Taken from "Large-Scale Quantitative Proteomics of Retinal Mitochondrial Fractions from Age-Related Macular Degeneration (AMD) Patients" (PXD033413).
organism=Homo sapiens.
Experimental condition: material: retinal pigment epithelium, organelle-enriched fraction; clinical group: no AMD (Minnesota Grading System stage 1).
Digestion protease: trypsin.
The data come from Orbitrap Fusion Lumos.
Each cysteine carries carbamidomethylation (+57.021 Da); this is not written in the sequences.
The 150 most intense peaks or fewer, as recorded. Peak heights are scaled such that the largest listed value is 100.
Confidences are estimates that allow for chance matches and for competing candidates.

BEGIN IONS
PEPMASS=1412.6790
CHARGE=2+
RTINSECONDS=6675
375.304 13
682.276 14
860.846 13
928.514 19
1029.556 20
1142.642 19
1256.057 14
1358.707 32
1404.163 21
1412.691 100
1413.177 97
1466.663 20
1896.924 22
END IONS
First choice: NELFTDSECKEISEITGGPINETLK, probability 60%; or something else, probability 40%
Measured neutral mass: 2823.343 Da
Peak identities: p++ at 1412.691; y_13 at 1358.707; p-NH3++ at 1404.163; y_10 at 1029.556; b_12 at 1466.663; y_11 at 1142.642; y_9 at 928.514